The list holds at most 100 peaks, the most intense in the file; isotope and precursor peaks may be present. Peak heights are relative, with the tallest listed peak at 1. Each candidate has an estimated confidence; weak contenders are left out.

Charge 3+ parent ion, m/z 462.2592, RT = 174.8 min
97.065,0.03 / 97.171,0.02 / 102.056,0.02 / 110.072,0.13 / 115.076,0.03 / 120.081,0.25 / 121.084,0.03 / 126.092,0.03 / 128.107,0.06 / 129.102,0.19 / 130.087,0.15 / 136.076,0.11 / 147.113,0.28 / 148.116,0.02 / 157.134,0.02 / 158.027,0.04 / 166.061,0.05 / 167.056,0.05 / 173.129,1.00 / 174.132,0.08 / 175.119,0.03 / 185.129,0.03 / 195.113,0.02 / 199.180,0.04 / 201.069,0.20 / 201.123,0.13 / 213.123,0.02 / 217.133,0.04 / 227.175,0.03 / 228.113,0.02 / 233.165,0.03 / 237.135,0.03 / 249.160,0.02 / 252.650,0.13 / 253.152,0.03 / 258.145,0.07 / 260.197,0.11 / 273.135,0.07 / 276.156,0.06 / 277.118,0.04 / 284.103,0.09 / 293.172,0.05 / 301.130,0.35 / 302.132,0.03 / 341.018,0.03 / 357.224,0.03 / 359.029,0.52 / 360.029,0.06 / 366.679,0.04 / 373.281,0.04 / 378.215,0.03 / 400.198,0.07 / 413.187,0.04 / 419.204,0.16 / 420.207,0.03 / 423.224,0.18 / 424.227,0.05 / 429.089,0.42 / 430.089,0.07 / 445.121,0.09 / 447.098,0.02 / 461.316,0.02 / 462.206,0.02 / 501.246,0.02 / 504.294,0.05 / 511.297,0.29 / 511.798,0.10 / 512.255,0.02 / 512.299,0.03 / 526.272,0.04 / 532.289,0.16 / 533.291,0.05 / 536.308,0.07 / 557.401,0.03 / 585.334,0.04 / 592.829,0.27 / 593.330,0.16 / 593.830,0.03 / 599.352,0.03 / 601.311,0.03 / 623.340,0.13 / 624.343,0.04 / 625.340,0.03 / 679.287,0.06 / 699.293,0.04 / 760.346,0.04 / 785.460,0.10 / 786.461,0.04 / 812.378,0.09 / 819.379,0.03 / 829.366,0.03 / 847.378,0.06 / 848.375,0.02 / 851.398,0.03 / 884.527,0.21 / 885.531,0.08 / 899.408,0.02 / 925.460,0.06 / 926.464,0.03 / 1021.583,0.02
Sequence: SLYHVC[+125.0477]ALLLK, firm
Mods: N-ethylmaleimide on C6 | Chemical formula: C65H105N15O16S | Calculated mass: 1383.7584 Da | Precursor error: -1.9 ppm | From protein: THO complex subunit 2 (tho2, E2QCS8) | Organism: Drosophila melanogaster | Precursor neutral mass: 1383.756 Da | Residues whose order the peaks leave open: S1-L2
Identified fragments: immonium H 110.072; y1-H2O+ 129.102; y1-NH3+ 130.087; immonium Y 136.076; y1+ 147.113; y1+ 13C 148.116; a2+ 173.129; a2+ 13C 174.132; b2+ 201.123; y2+ 260.197; y3+ 373.281; int. YHV 400.198; int. C[+125.0477]AL 413.187; b4+ 501.246; y8++ 511.297; y8++ 13C 511.798; int. VC[+125.0477]AL 512.255; y8++ 13C2 512.299; int. C[+125.0477]ALL 526.272; y5+ 557.401; y9++ 592.829; y9++ 13C 593.330; y9++ 13C2 593.830; y6+ 785.460; y6+ 13C 786.461; y7+ 884.527; y7+ 13C 885.531; b7+ 899.408; y8+ 1021.583

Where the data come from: The sample analysed here came from Drosophila melanogaster. Recorded for this sample: strain: S2R+; material: cells; genotype: control knockdown (lacZ dsRNA). The digesting enzyme was trypsin. Run on Q Exactive Plus, fragmented with HCD.